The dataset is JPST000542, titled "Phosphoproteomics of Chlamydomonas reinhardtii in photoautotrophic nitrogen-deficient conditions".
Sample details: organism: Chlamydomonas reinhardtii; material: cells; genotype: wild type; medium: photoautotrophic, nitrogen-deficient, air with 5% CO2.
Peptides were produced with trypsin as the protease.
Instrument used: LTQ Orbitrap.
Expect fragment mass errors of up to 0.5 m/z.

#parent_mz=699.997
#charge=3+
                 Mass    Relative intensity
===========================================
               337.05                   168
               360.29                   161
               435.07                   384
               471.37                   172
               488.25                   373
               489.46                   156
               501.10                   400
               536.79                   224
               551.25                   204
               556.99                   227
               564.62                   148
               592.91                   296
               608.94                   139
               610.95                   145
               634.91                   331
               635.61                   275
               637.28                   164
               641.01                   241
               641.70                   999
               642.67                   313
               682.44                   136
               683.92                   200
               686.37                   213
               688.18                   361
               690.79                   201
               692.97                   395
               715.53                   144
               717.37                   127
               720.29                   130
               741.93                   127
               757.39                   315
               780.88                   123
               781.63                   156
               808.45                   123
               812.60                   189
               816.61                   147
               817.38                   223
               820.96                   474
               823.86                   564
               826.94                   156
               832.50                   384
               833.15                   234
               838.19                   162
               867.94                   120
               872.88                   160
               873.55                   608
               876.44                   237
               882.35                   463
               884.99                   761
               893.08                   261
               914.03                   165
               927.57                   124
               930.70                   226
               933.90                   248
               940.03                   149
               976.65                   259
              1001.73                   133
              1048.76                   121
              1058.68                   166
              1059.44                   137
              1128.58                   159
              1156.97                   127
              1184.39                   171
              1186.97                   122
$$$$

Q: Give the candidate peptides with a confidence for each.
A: S(+79.97)APVPFEAFAGAGLSQQQGR (very high, 99%)

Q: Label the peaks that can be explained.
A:
mz,ion
641.70,b13(2+)
884.99,b18-H3PO4(2+)
873.55,y8
820.96,b17-H3PO4(2+)
882.35,y17(2+)
501.10,y10(2+)
692.97,b15-H3PO4(2+)
435.07,b4
832.50,y16(2+)
488.25,y4
592.91,b13-H3PO4(2+)
933.90,b18(2+)
930.70,y18(2+)
536.79,y11(2+)
360.29,y3
564.62,b12-H3PO4(2+)
816.61,y7
741.93,b15(2+)
808.45,b7

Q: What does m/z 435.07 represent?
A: The peak at m/z 435.07 is the ion b4, which here means the first 4 residues (SAPV), charge 1+.

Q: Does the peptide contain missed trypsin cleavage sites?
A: No, none.